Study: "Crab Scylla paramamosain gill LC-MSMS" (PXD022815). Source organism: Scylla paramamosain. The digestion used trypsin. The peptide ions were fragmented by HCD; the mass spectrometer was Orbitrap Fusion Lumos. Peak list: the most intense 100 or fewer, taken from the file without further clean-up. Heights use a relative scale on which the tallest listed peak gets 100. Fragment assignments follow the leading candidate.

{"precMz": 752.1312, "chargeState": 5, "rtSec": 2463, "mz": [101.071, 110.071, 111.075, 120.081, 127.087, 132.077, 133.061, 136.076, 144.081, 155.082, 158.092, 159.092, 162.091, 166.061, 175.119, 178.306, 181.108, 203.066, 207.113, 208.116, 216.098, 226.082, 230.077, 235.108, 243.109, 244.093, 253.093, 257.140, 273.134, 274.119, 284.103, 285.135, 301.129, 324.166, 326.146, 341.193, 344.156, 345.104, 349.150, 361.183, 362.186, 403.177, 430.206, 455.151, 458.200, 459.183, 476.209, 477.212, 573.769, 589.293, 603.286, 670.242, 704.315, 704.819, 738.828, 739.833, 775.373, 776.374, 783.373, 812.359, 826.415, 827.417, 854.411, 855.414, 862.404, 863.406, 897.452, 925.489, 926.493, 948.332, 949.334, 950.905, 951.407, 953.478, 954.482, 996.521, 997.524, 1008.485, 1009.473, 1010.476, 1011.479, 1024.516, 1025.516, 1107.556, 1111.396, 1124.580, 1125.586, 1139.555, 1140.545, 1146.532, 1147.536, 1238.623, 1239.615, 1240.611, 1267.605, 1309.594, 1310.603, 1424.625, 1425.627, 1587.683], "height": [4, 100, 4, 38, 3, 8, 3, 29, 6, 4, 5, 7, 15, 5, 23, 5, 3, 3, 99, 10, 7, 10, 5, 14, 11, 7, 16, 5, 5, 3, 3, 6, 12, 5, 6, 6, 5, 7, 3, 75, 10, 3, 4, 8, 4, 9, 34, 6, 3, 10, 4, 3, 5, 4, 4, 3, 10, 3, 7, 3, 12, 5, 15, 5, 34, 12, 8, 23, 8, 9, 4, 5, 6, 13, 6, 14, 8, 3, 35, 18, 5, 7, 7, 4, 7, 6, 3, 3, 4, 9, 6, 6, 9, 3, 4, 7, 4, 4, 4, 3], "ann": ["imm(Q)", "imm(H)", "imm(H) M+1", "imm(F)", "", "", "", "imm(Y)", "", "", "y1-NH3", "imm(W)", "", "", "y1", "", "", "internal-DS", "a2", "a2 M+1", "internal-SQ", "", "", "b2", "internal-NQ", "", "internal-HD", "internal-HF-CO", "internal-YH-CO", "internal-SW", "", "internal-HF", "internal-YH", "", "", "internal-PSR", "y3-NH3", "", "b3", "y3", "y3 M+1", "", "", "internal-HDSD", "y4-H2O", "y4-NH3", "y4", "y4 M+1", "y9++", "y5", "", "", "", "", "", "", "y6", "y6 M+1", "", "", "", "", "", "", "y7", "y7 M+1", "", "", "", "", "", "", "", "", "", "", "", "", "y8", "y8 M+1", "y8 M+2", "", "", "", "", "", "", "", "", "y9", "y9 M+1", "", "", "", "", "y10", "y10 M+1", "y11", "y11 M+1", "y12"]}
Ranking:
1. SFNQAPSRPSSGGGAVHDSDSQYDYHFSWLN[Deamidated]GER: 0.90
Mods: deamidation on N31; Error: -1.7 ppm; Source protein: DnaJ homolog subfamily C member 10 (O3P69_013691, A0AAW0SR35); Species: Scylla paramamosain